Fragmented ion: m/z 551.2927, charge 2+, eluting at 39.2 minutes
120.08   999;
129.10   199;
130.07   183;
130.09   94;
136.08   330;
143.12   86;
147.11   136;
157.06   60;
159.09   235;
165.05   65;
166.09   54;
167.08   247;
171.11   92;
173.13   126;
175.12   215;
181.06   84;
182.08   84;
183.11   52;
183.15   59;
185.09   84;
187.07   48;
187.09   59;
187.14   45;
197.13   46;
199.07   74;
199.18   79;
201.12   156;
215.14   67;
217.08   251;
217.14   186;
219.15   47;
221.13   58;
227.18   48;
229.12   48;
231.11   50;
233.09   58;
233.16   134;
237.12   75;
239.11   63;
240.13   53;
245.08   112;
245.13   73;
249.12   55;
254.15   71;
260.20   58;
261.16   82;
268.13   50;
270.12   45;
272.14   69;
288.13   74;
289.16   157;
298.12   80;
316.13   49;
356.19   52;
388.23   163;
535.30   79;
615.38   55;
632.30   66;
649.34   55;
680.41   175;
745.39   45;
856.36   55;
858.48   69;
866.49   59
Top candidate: DEELNQLLK
Chance of being right: 0.70
Lower-ranked matches: none found
Precursor neutral mass: 1100.571 Da
Marked peaks:
m/z 129.10: y1-H2O
m/z 130.09: y1-NH3
m/z 147.11: y1
m/z 217.08: a2
m/z 245.08: b2
m/z 260.20: y2
m/z 615.38: y5

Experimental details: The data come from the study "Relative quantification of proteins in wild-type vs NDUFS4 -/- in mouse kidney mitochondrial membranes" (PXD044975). This one is from Mus musculus. Sample details: material: kidney mitochondrial membranes; genotype: Ndufs4 knockout (-/-); health: Leigh syndrome model; time: age 4-5 weeks. The peptides result from digestion with trypsin. Tandem mass spectra were obtained on Q Exactive HF by means of HCD fragmentation.